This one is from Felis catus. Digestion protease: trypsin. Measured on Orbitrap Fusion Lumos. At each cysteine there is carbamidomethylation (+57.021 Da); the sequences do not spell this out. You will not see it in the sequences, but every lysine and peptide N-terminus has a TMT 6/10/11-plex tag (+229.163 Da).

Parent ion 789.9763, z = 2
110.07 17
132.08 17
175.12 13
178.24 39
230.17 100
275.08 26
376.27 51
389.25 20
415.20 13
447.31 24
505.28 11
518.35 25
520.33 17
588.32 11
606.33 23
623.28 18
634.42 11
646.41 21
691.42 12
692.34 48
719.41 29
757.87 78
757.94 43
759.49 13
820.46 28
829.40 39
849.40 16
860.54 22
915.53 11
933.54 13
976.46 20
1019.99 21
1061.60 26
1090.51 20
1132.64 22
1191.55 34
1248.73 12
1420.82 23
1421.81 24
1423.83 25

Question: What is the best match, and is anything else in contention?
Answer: TSSTITLQAAK, 99%

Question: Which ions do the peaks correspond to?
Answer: 376.27 y1 +K | 447.31 y2 +A | 518.35 y3 +A | 646.41 y4 +Q | 759.49 y5 +L | 860.54 y6 +T | 1248.73 y10 | 505.28 b3 +TSS | 606.33 b4 +T | 719.41 b5 +I | 820.46 b6 +T | 933.54 b7 +L | 1061.60 b8 +Q | 1132.64 b9 +A | 588.32 b4-18 | 915.53 b7-18 | 691.42 a5 | 230.17 tag ion

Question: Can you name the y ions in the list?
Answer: y1, y2, y3, y4, y5, y6 and y10.